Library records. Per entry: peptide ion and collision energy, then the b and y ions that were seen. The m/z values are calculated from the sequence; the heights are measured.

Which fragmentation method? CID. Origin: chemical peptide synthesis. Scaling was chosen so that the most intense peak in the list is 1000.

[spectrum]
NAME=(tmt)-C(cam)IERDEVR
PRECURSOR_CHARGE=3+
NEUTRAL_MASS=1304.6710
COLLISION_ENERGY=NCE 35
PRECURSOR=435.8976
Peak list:
	175.119  140 = y1
	259.632  10 = y4²⁺
	274.187  410 = y2
	337.683  200 = y5²⁺
	390.201  90 = b1
	394.718  90 = b4²⁺
	402.204  30 = y6²⁺
	403.230  280 = y3
	452.231  280 = b5²⁺
	458.746  30 = y7²⁺
	503.285  180 = b2
	516.753  1000 = b6²⁺
	518.257  160 = y4
	566.287  260 = b7²⁺
	632.328  130 = b3

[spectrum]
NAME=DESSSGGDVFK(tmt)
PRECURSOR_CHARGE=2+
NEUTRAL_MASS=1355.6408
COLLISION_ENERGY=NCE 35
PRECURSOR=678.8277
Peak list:
	245.077  60 = b2
	332.109  40 = b3
	376.276  560 = y1
	397.734  20 = y5²⁺
	419.141  30 = b4
	469.761  40 = y7²⁺
	506.173  120 = b5
	513.277  90 = y8²⁺
	523.344  1000 = y2
	556.793  150 = y9²⁺
	563.194  90 = b6
	620.216  80 = b7
	621.314  80 = y10²⁺
	622.413  290 = y3
	735.243  140 = b8
	737.440  140 = y4
	794.461  160 = y5
	834.311  350 = b9
	851.482  270 = y6
	938.514  310 = y7
	981.380  250 = b10
	1025.547  50 = y8
	1112.578  10 = y9

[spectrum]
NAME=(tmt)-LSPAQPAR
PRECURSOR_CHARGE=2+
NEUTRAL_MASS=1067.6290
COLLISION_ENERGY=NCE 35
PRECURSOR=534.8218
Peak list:
	175.119  110 = y1
	343.254  280 = b1
	363.698  10 = y7²⁺
	430.286  240 = b2
	471.267  20 = y4
	527.339  20 = b3
	542.305  20 = y5
	598.376  130 = b4
	639.357  330 = y6
	726.389  1000 = y7
	823.488  20 = b6
	894.525  190 = b7

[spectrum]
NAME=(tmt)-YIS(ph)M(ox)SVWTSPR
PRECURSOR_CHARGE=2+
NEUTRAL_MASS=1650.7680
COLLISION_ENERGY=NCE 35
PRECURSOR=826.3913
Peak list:
	272.172  20 = y2
	359.204  20 = y3
	393.234  30 = b1
	460.251  30 = y4
	490.237  10 = y8²⁺
	506.318  30 = b2
	630.278  10 = y10²⁺
	646.331  90 = y5
	673.316  30 = b3
	745.399  1000 = y6
	832.431  10 = y7
	979.467  50 = y8
	1146.465  10 = y9
	1192.531  20 = b7
	1477.664  10 = b10

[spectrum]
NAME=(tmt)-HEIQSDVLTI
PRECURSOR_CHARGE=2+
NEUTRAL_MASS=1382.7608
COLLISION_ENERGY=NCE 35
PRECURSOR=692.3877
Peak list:
	233.150  50 = y2
	346.234  30 = y3
	470.240  490 = b6²⁺
	496.272  20 = b2
	519.775  1000 = b7²⁺
	560.329  10 = y5
	576.317  770 = b8²⁺
	609.356  80 = b3
	626.840  980 = b9²⁺
	647.361  20 = y6
	737.414  60 = b4
	775.420  20 = y7
	824.446  20 = b5
	939.473  80 = b6
	1038.542  220 = b7
	1151.626  180 = b8

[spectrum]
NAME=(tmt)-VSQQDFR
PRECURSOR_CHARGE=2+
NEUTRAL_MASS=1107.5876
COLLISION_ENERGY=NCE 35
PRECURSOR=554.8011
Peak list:
	175.119  30 = y1
	322.187  1000 = y2
	329.239  50 = b1
	416.271  20 = b2
	544.329  20 = b3
	672.388  40 = b4
	780.363  70 = y6
	787.415  950 = b5
	934.483  40 = b6

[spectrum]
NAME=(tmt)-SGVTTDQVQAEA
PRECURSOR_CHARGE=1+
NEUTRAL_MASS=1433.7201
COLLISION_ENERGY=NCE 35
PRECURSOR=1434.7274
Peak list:
	473.292  70 = b3
	574.340  80 = b4
	675.387  70 = b5
	790.414  1000 = b6
	918.473  590 = b7
	1017.541  630 = b8
	1118.532  10 = y11
	1145.600  680 = b9
	1216.637  500 = b10
	1345.680  800 = b11

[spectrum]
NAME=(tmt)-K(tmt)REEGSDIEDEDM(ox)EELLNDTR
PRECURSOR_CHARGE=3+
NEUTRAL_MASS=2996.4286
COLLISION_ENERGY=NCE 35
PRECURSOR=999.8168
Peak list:
	436.790  49 = b3²⁺
	501.311  195 = b4²⁺
	587.428  24 = b1
	618.321  24 = y5
	630.851  659 = b7²⁺
	731.405  73 = y6
	743.529  24 = b2
	751.914  146 = b9²⁺
	809.428  708 = b10²⁺
	860.447  49 = y7
	873.949  98 = b11²⁺
	931.463  415 = b12²⁺
	1069.502  49 = b14²⁺
	1134.023  98 = b15²⁺
	1136.525  98 = y9
	1190.565  49 = b16²⁺
	1251.552  24 = y10
	1260.695  49 = b7
	1304.128  49 = b18²⁺
	1361.642  1000 = b19²⁺
	1380.595  171 = y11
	1412.166  49 = b20²⁺
	1617.848  24 = b10
	1737.748  98 = y14

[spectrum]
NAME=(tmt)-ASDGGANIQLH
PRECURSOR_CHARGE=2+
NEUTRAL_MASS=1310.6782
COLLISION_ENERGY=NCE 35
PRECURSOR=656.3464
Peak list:
	269.161  180 = y2
	301.207  50 = b1
	312.677  10 = y5²⁺
	376.706  20 = y7²⁺
	388.239  50 = b2
	397.219  60 = y3
	405.217  10 = y8²⁺
	462.730  30 = y9²⁺
	503.266  500 = b3
	506.246  30 = y10²⁺
	510.303  80 = y4
	560.288  100 = b4
	617.309  140 = b5
	624.346  940 = y5
	688.346  200 = b6
	695.383  30 = y6
	752.405  40 = y7
	802.389  590 = b7
	809.426  350 = y8
	915.473  360 = b8
	924.453  30 = y9
	1011.485  40 = y10
	1043.532  660 = b9
	1156.616  1000 = b10

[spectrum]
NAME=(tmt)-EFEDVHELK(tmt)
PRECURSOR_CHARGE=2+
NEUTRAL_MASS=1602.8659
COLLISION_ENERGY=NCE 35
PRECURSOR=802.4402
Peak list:
	359.213  110 = b1
	376.276  230 = y1
	489.360  380 = y2
	506.281  60 = b2
	558.264  40 = b7²⁺
	614.806  20 = b8²⁺
	618.402  240 = y3
	623.337  40 = y8²⁺
	635.324  190 = b3
	750.351  1000 = b4
	755.461  380 = y4
	849.419  280 = b5
	854.530  680 = y5
	969.557  180 = y6
	986.478  220 = b6
	1098.599  80 = y7
	1115.521  340 = b7
	1228.605  190 = b8
	1245.668  150 = y8

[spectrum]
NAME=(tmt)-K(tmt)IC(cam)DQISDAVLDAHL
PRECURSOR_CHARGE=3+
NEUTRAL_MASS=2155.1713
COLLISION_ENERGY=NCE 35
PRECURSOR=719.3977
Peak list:
	269.161  125 = y2
	340.198  125 = y3
	488.289  625 = b4²⁺
	552.318  563 = b5²⁺
	587.428  62 = b1
	608.860  375 = b6²⁺
	652.376  187 = b7²⁺
	700.512  125 = b2
	709.889  125 = b8²⁺
	738.414  62 = y7
	745.408  437 = b9²⁺
	794.942  437 = b10²⁺
	851.484  187 = b11²⁺
	908.998  812 = b12²⁺
	944.516  1000 = b13²⁺
	975.570  62 = b4